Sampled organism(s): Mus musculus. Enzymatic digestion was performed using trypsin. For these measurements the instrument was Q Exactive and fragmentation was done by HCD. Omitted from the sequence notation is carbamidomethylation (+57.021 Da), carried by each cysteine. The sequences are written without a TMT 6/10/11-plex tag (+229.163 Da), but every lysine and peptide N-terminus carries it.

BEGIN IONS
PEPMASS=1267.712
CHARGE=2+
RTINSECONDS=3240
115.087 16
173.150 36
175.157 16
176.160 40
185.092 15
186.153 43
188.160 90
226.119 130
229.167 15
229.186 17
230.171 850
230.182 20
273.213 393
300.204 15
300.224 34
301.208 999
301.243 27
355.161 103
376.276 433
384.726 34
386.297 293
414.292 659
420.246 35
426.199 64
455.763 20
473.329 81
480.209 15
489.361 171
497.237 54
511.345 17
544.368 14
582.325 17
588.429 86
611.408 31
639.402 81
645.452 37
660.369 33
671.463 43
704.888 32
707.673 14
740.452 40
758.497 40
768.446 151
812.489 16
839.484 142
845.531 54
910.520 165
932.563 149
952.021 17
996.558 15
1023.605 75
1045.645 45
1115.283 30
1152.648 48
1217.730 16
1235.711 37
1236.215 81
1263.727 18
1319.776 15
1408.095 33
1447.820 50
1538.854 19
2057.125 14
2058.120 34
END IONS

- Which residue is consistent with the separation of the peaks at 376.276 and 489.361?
  Measured gap 113.085 versus residue mass 113.084: a match to leucine or isoleucine (L/I).

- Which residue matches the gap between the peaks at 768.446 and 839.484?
  They sit 71.038 apart, and that matches alanine (A) (residue mass 71.037).

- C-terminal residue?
  Lysine (K)

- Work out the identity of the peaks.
  226.119	int PQ
230.171	whole tag
273.213	a1
301.208	b1
355.161	int PQE
376.276	y1
386.297	a2
414.292	b2
426.199	int PQEA
489.361	y2
497.237	int PQEAA
511.345	b3
588.429	y3
611.408	a4
639.402	b4
671.463	y4-CH4SO
740.452	a5
758.497	y5-CH4SO
768.446	b5
839.484	b6
845.531	y6-CH4SO
910.520	b7
932.563	y7-CH4SO
996.558	y7
1023.605	b8
1045.645	y8-CH4SO
1152.648	b9
1217.730	y10-CH4SO
1235.711	prec-CH4SO^2
1236.215	prec-CH4SO^2 13C
1263.727	y10-H2O
1447.820	y12-CH4SO
1538.854	b13
2057.125	y18-CH4SO
2058.120	y18-CH4SO 13C

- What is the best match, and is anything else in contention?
  ALPQEAAIETTAISSSM(+15.99)VIK
Probability correct: 0.99

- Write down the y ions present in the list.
  y1, y2, y3 and y7.

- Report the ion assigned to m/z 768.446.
  The peak at m/z 768.446 is b5: the first 5 residues (ALPQE), charge 1+.